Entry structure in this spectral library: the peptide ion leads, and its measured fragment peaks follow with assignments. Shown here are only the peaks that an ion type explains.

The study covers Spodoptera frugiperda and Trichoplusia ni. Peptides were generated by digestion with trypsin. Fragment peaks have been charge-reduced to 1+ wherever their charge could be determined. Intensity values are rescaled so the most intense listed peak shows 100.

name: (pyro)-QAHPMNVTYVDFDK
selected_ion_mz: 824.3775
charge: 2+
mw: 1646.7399
[120.08, 9] "Imm-F", [129.10, 13] "y1-H2O", [136.08, 9] "Imm-Y", [147.11, 24] "y1", [262.14, 12] "y2",
[292.14, 54] "a3", [320.13, 100] "b3", [343.14, 12] "internal-PMN", [409.21, 25] "y3", [442.21, 11] "internal-PMNV",
[524.23, 10] "y4", [543.26, 10] "internal-PMNVT", [662.27, 23] "b6", [761.34, 34] "b7", [844.39, 11] "b8-H2O",
[862.39, 10] "b8", [887.42, 30] "y7", [1025.44, 11] "b9", [1100.52, 10] "y9", [1124.52, 13] "b10",
[1239.55, 11] "b11", [1328.62, 94] "y11"
Chance of being right: 0.99

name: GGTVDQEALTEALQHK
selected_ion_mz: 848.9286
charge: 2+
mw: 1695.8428
[129.10, 5] "y1-H2O", [147.11, 6] "y1", [198.09, 29] "b3-H2O", [216.10, 41] "b3", [244.09, 47] "internal-DQ",
[266.16, 8] "y2-H2O", [284.17, 50] "y2", [287.17, 8] "a4", [297.16, 35] "b4-H2O", [315.17, 6] "b4",
[329.15, 5] "internal-QEA", [343.16, 10] "internal-VDQ", [394.22, 9] "y3-H2O", [395.20, 11] "y3-NH3", [412.18, 18] "b5-H2O",
[412.23, 11] "y3", [444.17, 7] "internal-DQEA", [525.31, 26] "y4", [596.36, 23] "y5", [725.40, 24] "y6",
[758.33, 7] "b8", [826.45, 93] "y7", [939.53, 62] "y8", [993.55, 5] "y9-NH3", [1010.56, 100] "y9",
[1121.60, 9] "y10-H2O", [1139.60, 78] "y10", [1250.64, 27] "y11-NH3", [1267.67, 40] "y11", [1365.66, 28] "y12-NH3",
[1382.69, 63] "y12"
Chance of being right: 0.99

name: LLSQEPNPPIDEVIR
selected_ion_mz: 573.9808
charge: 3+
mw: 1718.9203
[175.12, 3] "y1", [199.11, 9] "internal-EP-CO", [199.18, 15] "a2", [212.10, 8] "internal-PN", [216.10, 7] "internal-SQ",
[227.10, 15] "internal-EP", [227.18, 8] "b2", [345.14, 3] "internal-SQE", [458.23, 2] "internal-LSQE", [516.32, 8] "y4",
[571.31, 5] "b5", [631.34, 11] "y5", [744.43, 8] "y6", [765.38, 2] "b7-NH3", [782.40, 3] "b7",
[841.48, 54] "y7", [938.53, 100] "y8", [1149.62, 12] "y10"
Chance of being right: 0.99